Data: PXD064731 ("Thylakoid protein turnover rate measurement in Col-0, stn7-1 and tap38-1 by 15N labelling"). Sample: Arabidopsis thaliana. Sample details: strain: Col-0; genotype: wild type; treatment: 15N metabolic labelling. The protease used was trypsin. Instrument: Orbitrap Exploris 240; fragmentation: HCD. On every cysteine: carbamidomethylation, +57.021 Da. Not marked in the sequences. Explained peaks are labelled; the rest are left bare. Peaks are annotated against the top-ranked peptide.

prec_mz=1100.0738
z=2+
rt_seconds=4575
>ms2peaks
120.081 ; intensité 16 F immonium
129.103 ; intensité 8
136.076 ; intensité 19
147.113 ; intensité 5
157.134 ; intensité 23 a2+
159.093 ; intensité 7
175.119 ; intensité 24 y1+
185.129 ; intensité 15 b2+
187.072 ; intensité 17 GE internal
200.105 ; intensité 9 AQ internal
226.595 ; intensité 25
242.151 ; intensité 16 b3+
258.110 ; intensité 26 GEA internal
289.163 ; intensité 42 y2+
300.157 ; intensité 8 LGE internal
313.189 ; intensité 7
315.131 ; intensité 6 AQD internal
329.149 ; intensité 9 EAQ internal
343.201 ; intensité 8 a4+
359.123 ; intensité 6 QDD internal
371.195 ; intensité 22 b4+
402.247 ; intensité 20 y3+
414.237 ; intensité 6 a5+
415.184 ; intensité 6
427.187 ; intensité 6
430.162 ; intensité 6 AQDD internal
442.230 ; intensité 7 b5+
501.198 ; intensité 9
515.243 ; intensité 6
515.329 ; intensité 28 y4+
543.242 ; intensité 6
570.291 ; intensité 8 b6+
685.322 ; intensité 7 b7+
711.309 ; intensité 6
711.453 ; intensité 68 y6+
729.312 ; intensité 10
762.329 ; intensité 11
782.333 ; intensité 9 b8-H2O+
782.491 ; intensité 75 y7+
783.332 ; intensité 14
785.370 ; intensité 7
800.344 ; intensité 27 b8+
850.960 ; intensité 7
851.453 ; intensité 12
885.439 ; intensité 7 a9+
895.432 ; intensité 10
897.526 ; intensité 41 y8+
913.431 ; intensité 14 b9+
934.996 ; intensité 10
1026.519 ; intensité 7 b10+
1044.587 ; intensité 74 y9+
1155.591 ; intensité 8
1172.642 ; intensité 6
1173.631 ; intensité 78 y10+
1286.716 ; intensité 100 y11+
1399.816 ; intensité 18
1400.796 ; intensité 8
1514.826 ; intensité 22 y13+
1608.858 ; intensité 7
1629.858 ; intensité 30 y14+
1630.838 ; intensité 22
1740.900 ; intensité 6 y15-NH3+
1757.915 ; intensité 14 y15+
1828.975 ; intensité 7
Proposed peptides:
1. ALGEAQDDILQ(deam)FDAPVLINR (99%)
Intensity explained: 77%
Bond coverage: 17 of 19
Stretches of unproven order: A1-L2, P15-V16